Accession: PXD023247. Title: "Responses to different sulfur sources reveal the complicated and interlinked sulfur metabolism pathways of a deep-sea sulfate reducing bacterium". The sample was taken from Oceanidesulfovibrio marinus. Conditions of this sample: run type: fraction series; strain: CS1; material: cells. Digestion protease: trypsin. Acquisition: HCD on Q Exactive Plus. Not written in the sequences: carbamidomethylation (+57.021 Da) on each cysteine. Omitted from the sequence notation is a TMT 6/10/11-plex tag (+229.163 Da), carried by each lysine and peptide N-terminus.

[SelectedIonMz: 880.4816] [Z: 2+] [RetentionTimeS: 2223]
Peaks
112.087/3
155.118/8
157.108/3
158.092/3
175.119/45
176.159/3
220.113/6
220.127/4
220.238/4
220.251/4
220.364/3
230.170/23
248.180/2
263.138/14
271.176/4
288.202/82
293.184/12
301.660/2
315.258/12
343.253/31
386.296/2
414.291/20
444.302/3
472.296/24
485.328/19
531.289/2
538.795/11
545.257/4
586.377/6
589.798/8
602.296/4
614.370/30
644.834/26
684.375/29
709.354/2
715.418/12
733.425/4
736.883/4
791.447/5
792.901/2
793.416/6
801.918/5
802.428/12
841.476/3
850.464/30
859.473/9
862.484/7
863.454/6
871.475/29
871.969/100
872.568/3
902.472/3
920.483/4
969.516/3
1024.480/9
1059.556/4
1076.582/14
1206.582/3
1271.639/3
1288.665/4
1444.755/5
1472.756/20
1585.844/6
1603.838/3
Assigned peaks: 112.087 = immonium R-NH3, 157.108 = y(1)-H2O+, 158.092 = y(1)-NH3+, 175.119 = y(1)+, 230.170 = cleaved tag, 271.176 = y(2)-NH3+, 288.202 = y(2)+, 315.258 = a(1)+, 343.253 = b(1)+, 444.302 = a(2)+, 472.296 = b(2)+, 531.289 = y(4)+, 538.795 = y(8)++, 644.834 = y(10)++, 684.375 = b(4)+, 709.354 = y(11)++, 736.883 = b(10)++, 791.447 = y(6)+, 793.416 = b(11)++, 871.475 = p-H2O++, 871.969 = p-NH3++, 902.472 = y(7)-H2O+, 920.483 = y(7)+, 969.516 = b(6)+, 1059.556 = y(8)-NH3+, 1076.582 = y(8)+, 1271.639 = y(10)-NH3+, 1288.665 = y(10)+, 1444.755 = a(10)+, 1472.756 = b(10)+, 1585.844 = b(11)+
Peptide matches:
- IEPDREFINELR	99%
Modifications: only the fixed ones; Theoretical neutral mass: 1758.9467 Da; Cleavages seen: 8 of 11; Source protein: Heterodisulfide reductase subunit E (DQK91_02320, A0A6P1ZQN0); Organism: Oceanidesulfovibrio marinus; Measured neutral mass: 1758.949 Da; Order not shown by the fragments: P3-D4, F7-I8, N9-E10